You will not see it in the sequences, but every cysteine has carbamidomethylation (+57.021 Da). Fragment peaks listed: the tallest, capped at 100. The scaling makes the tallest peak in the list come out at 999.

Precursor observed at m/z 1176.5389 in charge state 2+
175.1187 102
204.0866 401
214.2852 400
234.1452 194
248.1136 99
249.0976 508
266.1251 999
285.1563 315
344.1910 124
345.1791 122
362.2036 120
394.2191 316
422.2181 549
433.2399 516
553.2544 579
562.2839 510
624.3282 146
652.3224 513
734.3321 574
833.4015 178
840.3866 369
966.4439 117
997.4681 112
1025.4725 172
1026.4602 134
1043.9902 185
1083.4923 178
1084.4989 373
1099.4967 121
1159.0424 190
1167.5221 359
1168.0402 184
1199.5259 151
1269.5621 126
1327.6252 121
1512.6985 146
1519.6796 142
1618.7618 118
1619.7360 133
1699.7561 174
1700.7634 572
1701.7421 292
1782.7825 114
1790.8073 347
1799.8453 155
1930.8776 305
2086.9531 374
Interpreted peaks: 234.1452 = y2 +SK, 362.2036 = y3 +Q, 433.2399 = y4 +A, 562.2839 = y5 +E, 734.3321 = y7 +GD, 833.4015 = y8 +V, 1083.4923 = y10 +SY, 1512.6985 = y14, 1700.7634 = y16 +GM, 1799.8453 = y17 +V, 1930.8776 = y18 +M, 2086.9531 = y20 +GV, 1043.9902 = y20(2+), 266.1251 = b2 +HQ, 422.2181 = b4 +GV, 553.2544 = b5 +M, 652.3224 = b6 +V, 840.3866 = b8 +GM, 1026.4602 = b10 +GQ(+0.98), 1269.5621 = b12 +KD, 1519.6796 = b14 +SY, 1618.7618 = b15 +V, 1790.8073 = b17 +GD, 344.1910 = y3-H2O, 345.1791 = y3-NH3, 1782.7825 = y17-NH3, 1099.4967 = y21-NH3(2+), 248.1136 = b2-H2O, 249.0976 = b2-NH3, 394.2191 = a4, 624.3282 = a6, 1167.5221 = parent-H2O(2+), 1168.0402 = parent-NH3(2+), 285.1563 = QGV internal
Candidate: HQGVMVGMGQ(+0.98)KDSYVGDEAQSK (confidence 60%)

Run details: Organism(s): Dreissena polymorpha. Hemolymph centrifuged into hemocytes (Tri-reagent extraction) and plasma (acetone precipitation); short SDS-PAGE migration, single band, trypsin digestion; nanoLC C18 90 min gradient, Q Exactive HF data-dependent Top20, spectral counting. The digestion used trypsin. Acquisition instrument: Q Exactive HF.